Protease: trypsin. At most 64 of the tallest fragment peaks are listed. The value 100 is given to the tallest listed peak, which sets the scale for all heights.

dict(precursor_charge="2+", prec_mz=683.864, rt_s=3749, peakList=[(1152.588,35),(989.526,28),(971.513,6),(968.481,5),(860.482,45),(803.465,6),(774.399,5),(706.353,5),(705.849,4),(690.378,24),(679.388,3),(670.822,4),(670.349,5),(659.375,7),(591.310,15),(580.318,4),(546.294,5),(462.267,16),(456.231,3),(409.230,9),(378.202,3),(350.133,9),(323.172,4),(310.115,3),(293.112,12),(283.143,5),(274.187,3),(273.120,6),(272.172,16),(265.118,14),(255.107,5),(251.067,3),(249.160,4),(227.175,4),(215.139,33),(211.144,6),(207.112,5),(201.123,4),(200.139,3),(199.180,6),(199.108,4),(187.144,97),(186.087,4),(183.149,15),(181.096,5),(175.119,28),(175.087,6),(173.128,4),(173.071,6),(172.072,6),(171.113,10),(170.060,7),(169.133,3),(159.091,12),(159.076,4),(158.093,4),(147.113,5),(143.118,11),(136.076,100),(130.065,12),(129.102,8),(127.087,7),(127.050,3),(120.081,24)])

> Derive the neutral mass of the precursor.
By the relation M = (m/z − 1.00728) × 2, M is 1365.713 Da.

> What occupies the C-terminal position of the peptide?
Arginine, i.e. R.

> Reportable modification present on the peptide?
No, there is none to report.

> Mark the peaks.
175.119 y1, 274.187 y2, 462.267 y4, 591.310 y5, 690.378 y6, 803.465 y7, 860.482 y8, 989.526 y9, 1152.588 y10, 215.139 b2, 378.202 b3, 158.093 y1-17, 971.513 y9-18, 187.144 a2, 143.118 internal-GL-28, 171.113 internal-GL, 173.128 internal-TV-28, 201.123 internal-TV, 265.118 internal-YE-28, 293.112 internal-YE, 350.133 internal-YEG, 136.076 immonium Y

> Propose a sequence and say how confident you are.
* TLYEGLVESTVR	0.99

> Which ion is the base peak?
m/z 136.076 is identified as immonium Y, representing the immonium ion of tyrosine.

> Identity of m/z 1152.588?
m/z 1152.588 is y10: the last 10 residues (YEGLVESTVR), charge 1+.